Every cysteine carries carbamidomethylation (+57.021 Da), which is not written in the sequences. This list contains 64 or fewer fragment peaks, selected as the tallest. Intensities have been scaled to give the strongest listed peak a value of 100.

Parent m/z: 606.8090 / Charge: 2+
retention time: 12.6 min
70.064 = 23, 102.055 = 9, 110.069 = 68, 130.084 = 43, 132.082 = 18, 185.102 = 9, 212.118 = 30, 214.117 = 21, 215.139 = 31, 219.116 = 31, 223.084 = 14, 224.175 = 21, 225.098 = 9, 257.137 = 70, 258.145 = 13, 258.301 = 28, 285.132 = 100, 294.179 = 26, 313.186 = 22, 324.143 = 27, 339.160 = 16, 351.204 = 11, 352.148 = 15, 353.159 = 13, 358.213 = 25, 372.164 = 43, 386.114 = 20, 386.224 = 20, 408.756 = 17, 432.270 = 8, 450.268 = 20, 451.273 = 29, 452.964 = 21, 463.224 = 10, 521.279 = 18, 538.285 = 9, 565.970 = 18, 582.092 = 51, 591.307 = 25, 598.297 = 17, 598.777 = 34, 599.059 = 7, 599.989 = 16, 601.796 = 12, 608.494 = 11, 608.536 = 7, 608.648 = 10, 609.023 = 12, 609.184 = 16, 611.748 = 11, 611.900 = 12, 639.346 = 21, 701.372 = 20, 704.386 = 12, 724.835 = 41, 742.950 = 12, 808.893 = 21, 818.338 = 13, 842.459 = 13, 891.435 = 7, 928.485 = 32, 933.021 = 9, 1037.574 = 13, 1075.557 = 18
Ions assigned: 102.055 [imm. E], 110.069 [imm. H], 257.137 [a2], 285.132 [b2], 372.164 [b3], 538.285 [y9++], 591.307 [y5], 598.297 [prec-NH3++], 704.386 [y6], 891.435 [b8-H2O], 928.485 [y8], 1075.557 [y9]
Peptide call: HFSHLSSLER
Est. probability: 0.98
Other possibilities: none found
Formula: C53H81N17O16
Theoretical neutral mass: 1211.6047 Da
Precursor error: -1.0 ppm
Intensity explained: 29%
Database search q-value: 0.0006
Source protein: Dpy-19 like 2 (DPY19L2, A0A3Q2GVU4)
Protein's organism: Equus caballus

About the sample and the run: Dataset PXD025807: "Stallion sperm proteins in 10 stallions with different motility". Sample: Equus caballus. Recorded for this sample: material: spermatozoa; method: reversed-phase UHPLC, positive ESI, Q-TOF, auto MS/MS, label-free. Protein digestion was performed with trypsin. Method used for fragmentation: CID.